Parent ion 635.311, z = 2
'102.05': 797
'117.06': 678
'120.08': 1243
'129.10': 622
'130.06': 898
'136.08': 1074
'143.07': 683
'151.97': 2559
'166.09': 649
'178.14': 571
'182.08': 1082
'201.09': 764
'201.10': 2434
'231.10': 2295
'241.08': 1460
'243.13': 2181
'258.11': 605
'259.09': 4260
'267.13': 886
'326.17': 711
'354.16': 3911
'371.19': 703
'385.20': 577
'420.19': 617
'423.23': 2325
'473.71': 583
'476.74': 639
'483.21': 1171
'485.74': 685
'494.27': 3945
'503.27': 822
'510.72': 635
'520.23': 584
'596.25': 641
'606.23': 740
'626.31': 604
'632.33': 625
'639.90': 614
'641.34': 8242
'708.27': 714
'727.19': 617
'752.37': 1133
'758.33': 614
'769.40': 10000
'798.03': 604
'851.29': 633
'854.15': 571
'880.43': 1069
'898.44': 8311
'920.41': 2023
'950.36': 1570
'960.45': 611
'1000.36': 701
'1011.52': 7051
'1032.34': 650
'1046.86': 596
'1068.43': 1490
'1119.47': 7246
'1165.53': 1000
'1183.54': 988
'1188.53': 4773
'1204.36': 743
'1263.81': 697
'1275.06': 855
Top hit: EELEQFARTF [secure]
Mods: none; Chemical formula: C57H84N14O19; Backbone bonds with an ion: 8 of 9; Protein match: POU domain, class 2, transcription factor 2 (POU2F2, P09086); Position in protein: 201-210; Taxon: Homo sapiens; Observed mass: 1268.607 Da
What each peak is: [(102.05, "a1"), (120.08, "immonium F"), (166.09, "y1"), (231.10, "a2"), (241.08, "b2-H2O"), (243.13, "internal EL"), (258.11, "internal EQ"), (259.09, "b2"), (267.13, "y2"), (354.16, "b3-H2O"), (371.19, "internal LEQ"), (385.20, "y6^2"), (423.23, "y3"), (483.21, "b4-H2O"), (494.27, "y4"), (503.27, "internal QFAR"), (626.31, "precursor-H2O^2"), (641.34, "y5"), (752.37, "y6-NH3"), (758.33, "b6-H2O"), (769.40, "y6"), (880.43, "y7-H2O"), (898.44, "y7"), (1011.52, "y8")]

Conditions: The sample originates from Homo sapiens. Experimental condition: strain: C8166; material: T cell line cells; treatment: HIV-1 IIIB infection; extract: HLA class I-bound peptides (W6/32 immunoprecipitation). Digestion enzyme: none used. Spectra from Orbitrap Fusion Lumos.